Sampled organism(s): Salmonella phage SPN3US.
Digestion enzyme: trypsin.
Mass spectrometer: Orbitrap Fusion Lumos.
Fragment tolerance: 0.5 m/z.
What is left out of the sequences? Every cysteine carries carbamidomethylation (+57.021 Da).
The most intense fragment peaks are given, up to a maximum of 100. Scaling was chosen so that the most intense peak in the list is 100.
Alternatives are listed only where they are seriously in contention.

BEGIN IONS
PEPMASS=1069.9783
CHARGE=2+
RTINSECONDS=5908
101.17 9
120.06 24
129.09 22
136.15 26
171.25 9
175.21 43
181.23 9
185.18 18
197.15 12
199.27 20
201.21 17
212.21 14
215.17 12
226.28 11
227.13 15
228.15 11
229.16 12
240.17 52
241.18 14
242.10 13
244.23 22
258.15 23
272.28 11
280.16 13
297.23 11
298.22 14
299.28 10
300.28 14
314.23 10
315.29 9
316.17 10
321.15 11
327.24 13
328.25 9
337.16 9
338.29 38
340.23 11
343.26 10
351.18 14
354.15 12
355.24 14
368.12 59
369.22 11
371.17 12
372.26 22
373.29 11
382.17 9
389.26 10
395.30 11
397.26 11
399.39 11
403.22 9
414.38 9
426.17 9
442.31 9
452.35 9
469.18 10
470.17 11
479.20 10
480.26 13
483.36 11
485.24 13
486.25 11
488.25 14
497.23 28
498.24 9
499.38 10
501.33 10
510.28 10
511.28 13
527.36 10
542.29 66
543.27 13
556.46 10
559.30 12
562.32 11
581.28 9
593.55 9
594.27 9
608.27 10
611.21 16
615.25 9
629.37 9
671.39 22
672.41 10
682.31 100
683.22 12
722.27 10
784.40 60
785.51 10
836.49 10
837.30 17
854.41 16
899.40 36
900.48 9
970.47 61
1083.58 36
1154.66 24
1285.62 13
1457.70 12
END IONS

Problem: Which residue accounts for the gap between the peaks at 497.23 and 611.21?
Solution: The spacing of 113.98 matches asparagine (N), whose residue mass is 114.04.

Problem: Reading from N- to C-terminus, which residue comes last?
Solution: Residue: arginine (R).

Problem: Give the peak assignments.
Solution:
y1 +R: 175.21
y2 +Y: 338.29
y3 +F: 485.24
y4 +G: 542.29
y5 +E: 671.39
y6 +L: 784.40
y7 +D: 899.40
y8 +A: 970.47
y9 +L: 1083.58
y10 +A: 1154.66
y11 +M: 1285.62
y13 +GD: 1457.70
b2 +(pyro)-QQ: 240.17
b3 +Q: 368.12
b4 +E: 497.23
b5 +N: 611.21
b6 +A: 682.31
b8 +GD: 854.41
y2-NH3: 321.15
b3-NH3: 351.18
b4-H2O: 479.20
b4-NH3: 480.26
b5-NH3: 594.27
b7-NH3: 722.27
b8-NH3: 837.30
a2: 212.21
a3: 340.23
a4: 469.18
imm F: 120.06
imm Y: 136.15
b3 M+1: 369.22
b4 M+1: 498.24
y4 M+1: 543.27
y5 M+1: 672.41
b6 M+1: 683.22
y6 M+1: 785.51
y7 M+1: 900.48

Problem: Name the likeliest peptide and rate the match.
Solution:
- (pyro)-QQQENAGDMALADLEGFYR [confident]

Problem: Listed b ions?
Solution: b2, b3, b4, b5, b6 and b8.